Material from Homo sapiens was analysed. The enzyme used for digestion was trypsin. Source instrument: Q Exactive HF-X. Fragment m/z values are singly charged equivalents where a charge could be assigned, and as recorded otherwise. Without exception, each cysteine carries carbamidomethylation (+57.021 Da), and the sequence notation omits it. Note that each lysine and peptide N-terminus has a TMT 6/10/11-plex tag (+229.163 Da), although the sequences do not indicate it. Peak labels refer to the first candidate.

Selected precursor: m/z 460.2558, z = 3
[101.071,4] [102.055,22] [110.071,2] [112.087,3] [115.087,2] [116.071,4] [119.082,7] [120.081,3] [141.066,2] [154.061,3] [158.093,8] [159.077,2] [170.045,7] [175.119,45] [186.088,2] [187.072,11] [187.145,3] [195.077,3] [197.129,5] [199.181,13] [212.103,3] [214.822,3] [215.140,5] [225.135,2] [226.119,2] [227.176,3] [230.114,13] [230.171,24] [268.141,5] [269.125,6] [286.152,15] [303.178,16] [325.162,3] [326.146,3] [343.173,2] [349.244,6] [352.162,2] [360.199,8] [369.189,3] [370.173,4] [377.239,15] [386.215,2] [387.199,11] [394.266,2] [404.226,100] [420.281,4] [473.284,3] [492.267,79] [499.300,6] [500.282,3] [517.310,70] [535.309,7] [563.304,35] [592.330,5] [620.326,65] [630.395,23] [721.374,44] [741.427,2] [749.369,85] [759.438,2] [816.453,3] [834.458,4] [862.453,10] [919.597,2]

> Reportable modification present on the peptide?
No, there is none to report.

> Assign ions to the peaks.
175.119: y1 +R | 303.178: y2 +Q | 404.226: y3 +T | 517.310: y4 +I | 630.395: y5 +L | 759.438: y6 +E | 816.453: y7 +G | 377.239: b1 +F | 492.267: b2 +D | 563.304: b3 +A | 620.326: b4 +G | 749.369: b5 +E | 862.453: b6 +L | 158.093: y1-17 | 286.152: y2-17 | 386.215: y3-18 | 387.199: y3-17 | 499.300: y4-18 | 500.282: y4-17 | 741.427: y6-18 | 349.244: a1 | 535.309: a3 | 592.330: a4 | 721.374: a5 | 834.458: a6 | 159.077: DA-28 internal | 187.072: DA internal | 187.145: IT-28 internal | 197.129: IT-18 internal | 199.181: LI-28 internal | 212.103: TQ-18 internal | 215.140: IT internal | 227.176: LI internal | 230.114: TQ internal | 101.071: imm Q | 102.055: imm E | 112.087: imm R-17 | 120.081: imm F | 230.171: tag ion

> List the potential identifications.
FDAGELITQR - high, 99%